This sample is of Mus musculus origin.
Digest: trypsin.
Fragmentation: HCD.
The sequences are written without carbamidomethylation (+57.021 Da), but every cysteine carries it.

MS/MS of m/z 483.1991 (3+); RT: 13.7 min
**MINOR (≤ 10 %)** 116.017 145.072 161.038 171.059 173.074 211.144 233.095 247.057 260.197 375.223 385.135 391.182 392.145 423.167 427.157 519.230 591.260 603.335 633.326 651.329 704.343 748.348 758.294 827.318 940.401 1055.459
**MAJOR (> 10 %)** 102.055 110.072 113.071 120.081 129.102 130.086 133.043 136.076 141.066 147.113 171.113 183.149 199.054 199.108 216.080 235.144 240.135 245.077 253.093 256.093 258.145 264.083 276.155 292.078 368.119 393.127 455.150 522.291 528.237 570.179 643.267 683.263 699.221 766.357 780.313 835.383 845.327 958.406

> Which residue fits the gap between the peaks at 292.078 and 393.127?
gap=101.049; residue=threonine (T); residue mass=101.048

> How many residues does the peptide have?
Number of residues: 12.

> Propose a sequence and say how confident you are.
1) CMTPLSDDHDEK (99%)

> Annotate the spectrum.
mz,ion
102.055,E immonium
110.072,H immonium
129.102,y1-H2O
130.086,y1-NH3
133.043,a1
147.113,y1
171.113,internal TP-CO
183.149,internal PL-CO
199.108,internal TP
211.144,internal PL
233.095,internal MT
245.077,internal DE
253.093,internal DH
258.145,y2-H2O
264.083,a2
276.155,y2
292.078,b2
368.119,internal DDH
391.182,y3
393.127,b3
423.167,y7 2+
455.150,internal SDDH
519.230,y9-H2O 2+
528.237,y4
643.267,y5
758.294,y6
827.318,y7-H2O
845.327,y7
940.401,y8-H2O
958.406,y8
1055.459,y9